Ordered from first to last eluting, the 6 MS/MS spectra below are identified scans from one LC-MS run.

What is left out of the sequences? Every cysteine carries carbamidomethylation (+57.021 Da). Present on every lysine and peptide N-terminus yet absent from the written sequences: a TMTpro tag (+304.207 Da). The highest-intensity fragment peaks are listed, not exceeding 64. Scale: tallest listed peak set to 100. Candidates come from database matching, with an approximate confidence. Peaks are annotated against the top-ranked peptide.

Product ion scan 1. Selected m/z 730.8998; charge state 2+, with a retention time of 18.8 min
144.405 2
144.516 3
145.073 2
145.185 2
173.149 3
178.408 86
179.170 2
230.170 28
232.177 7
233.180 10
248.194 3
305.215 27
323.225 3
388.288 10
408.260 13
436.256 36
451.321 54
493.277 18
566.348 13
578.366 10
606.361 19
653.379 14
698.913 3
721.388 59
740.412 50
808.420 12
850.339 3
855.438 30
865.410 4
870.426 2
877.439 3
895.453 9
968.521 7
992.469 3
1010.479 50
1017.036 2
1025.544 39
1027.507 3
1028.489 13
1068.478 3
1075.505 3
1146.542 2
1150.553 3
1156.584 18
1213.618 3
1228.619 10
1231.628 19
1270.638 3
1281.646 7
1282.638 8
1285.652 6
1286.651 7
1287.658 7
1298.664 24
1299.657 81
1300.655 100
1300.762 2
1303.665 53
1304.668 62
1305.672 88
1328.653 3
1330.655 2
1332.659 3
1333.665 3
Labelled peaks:
* 451.32 = y1
* 566.35 = y2
* 653.38 = y3
* 740.41 = y4
* 855.44 = y5
* 968.52 = y6
* 1025.54 = y7
* 436.26 = b1
* 493.28 = b2
* 606.36 = b3
* 721.39 = b4
* 808.42 = b5
* 895.45 = b6
* 1010.48 = b7
* 877.44 = b6-H2O
* 992.47 = b7-H2O
* 408.26 = a1
* 578.37 = a3
* 305.22 = tag ion
ID: MGIDSSDK (very high, 99%)

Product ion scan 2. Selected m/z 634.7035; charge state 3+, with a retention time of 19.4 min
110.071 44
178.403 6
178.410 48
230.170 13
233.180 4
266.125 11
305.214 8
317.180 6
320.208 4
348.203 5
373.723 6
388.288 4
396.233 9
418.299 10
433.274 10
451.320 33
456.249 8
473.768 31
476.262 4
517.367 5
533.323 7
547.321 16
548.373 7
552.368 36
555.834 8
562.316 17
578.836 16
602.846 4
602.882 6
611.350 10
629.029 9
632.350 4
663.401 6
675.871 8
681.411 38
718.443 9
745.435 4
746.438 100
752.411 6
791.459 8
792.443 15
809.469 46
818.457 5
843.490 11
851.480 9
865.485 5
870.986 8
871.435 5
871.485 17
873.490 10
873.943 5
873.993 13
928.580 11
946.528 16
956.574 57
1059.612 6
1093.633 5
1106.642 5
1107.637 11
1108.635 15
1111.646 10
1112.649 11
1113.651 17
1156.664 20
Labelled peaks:
* 451.32 = y1
* 552.37 = y2
* 681.41 = y3
* 809.47 = y4
* 946.53 = y5
* 473.77 = y5++
* 1059.61 = y6
* 1156.66 = y7
* 578.84 = y7++
* 433.27 = b1
* 562.32 = b2
* 746.44 = b4
* 843.49 = b5
* 956.57 = b6
* 1093.63 = b7
* 547.32 = b7++
* 611.35 = b8++
* 675.87 = b9++
* 663.40 = y3-H2O
* 791.46 = y4-H2O
* 792.44 = y4-NH3
* 396.23 = y4-H2O++
* 718.44 = a4
* 928.58 = a6
* 629.03 = p-NH3+++
* 266.13 = int(HQ)
* 348.20 = int(PLH)
* 476.26 = int(PLHQ)
* 110.07 = H immonium
* 305.21 = tag ion
ID: QEALPLHQETK (very high, 99%)

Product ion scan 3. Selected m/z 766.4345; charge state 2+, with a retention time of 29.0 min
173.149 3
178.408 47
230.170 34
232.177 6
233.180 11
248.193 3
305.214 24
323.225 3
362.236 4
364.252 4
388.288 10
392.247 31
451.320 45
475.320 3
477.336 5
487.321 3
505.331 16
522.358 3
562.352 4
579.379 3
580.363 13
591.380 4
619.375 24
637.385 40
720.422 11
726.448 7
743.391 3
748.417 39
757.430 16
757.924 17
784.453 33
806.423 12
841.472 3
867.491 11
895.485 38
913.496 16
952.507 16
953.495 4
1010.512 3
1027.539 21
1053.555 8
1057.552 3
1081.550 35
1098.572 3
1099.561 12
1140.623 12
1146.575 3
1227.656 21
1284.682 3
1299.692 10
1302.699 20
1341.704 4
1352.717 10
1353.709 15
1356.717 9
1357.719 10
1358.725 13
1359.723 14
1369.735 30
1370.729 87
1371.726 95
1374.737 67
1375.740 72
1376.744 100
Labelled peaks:
* 451.32 = y1
* 579.38 = y2
* 726.45 = y3
* 841.47 = y4
* 1057.55 = y6
* 362.24 = b1
* 475.32 = b2
* 562.35 = b3
* 806.42 = b5
* 953.50 = b6
* 1081.55 = b7
* 952.51 = y5-H2O
* 1053.56 = a7
* 757.43 = p-H2O++
* 757.92 = p-NH3++
* 305.21 = tag ion
ID: GLSEDFQK (high, 90%)

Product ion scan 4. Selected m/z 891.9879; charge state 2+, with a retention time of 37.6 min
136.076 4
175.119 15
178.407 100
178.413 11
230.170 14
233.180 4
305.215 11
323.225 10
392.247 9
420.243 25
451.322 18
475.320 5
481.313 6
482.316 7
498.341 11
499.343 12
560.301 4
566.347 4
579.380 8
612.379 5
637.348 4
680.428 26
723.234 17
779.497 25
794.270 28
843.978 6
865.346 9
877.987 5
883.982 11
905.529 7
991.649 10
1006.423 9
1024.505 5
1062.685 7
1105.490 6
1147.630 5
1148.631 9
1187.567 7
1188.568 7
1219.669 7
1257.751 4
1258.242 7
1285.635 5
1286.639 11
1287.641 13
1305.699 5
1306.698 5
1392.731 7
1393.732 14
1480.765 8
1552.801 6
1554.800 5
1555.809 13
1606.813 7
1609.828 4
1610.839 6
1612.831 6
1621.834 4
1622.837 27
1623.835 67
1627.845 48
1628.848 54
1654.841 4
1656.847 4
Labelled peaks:
* 175.12 = y1
* 498.34 = y4
* 392.25 = b1
* 637.35 = b4
* 1285.64 = b11
* 481.31 = y4-NH3
* 136.08 = Y immonium
* 305.22 = tag ion
ID: SSSAGGQGSYVPLLR (high, 90%)

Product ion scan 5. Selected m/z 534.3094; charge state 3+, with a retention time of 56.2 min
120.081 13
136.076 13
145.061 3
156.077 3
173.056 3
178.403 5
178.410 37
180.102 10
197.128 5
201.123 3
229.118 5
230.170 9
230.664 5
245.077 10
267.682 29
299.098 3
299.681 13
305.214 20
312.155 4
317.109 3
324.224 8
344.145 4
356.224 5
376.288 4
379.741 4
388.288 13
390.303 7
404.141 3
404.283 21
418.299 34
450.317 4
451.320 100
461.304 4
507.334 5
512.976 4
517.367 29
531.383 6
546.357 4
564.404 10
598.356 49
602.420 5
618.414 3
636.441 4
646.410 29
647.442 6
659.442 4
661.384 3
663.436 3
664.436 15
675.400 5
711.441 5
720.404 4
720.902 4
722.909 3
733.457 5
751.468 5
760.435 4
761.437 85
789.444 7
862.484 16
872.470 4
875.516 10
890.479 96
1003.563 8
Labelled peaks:
* 451.32 = y1
* 598.36 = y2
* 299.68 = y2++
* 711.44 = y3
* 356.22 = y3++
* 418.30 = b1
* 646.41 = b3
* 761.44 = b4
* 890.48 = b5
* 1003.56 = b6
* 267.68 = y2-CH4SO++
* 647.44 = y3-CH4SO
* 324.22 = y3-CH4SO++
* 872.47 = b5-H2O
* 390.30 = a1
* 618.41 = a3
* 862.48 = a5
* 512.98 = p-CH4SO+++
* 201.12 = int(DL-CO)
* 229.12 = int(DL)
* 245.08 = int(DE)
* 344.15 = int(DLD)
* 305.21 = tag ion
ID: IDLDELM(ox)K (high, 95%)

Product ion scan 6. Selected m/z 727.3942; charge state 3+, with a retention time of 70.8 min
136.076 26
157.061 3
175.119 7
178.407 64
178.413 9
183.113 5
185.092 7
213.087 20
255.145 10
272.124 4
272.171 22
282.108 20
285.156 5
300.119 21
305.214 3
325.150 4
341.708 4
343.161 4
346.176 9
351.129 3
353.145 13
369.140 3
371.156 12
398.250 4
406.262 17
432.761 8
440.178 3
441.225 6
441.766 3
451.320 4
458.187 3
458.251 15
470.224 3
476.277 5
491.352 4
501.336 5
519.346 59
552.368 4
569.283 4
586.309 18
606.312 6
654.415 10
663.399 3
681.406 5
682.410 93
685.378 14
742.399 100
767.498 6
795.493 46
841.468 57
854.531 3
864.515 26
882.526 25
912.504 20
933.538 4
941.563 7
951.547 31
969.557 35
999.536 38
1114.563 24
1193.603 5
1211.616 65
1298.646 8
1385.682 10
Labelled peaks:
* 175.12 = y1
* 272.17 = y2
* 458.25 = y3
* 586.31 = y4
* 685.38 = y5
* 742.40 = y6
* 841.47 = y7
* 912.50 = y8
* 999.54 = y9
* 1114.56 = y10
* 1211.62 = y11
* 606.31 = y11++
* 1298.65 = y12
* 1385.68 = y13
* 406.26 = b1
* 519.35 = b2
* 682.41 = b3
* 795.49 = b4
* 882.53 = b5
* 969.56 = b6
* 255.15 = y2-NH3
* 441.23 = y3-NH3
* 569.28 = y4-NH3
* 1193.60 = y11-H2O
* 501.34 = b2-H2O
* 864.52 = b5-H2O
* 951.55 = b6-H2O
* 491.35 = a2
* 654.42 = a3
* 767.50 = a4
* 854.53 = a5
* 941.56 = a6
* 185.09 = int(SP)
* 213.09 = int(PD)
* 272.12 = int(SSP)
* 282.11 = int(SPD-H2O)
* 285.16 = int(GVQ)
* 300.12 = int(SPD)
* 371.16 = int(PDSA)
* 470.22 = int(PDSAV)
* 136.08 = Y immonium
* 305.21 = tag ion
ID: TIYLSSPDSAVGVQWPR (very high, 99%)

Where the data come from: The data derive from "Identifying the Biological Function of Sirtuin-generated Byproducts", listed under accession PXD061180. The sample under study is from Homo sapiens. The sample: strain: HCT116; material: cell lysate; extract: soluble fraction after 48-58 °C heat gradient; multiplexed treatments: water control, O-acetyl-ADP-ribose, ADP-ribose, nicotinamide, NAD, AMP (1 mM each). The proteins underwent trypsin digestion. Acquired on Orbitrap Fusion Lumos with HCD.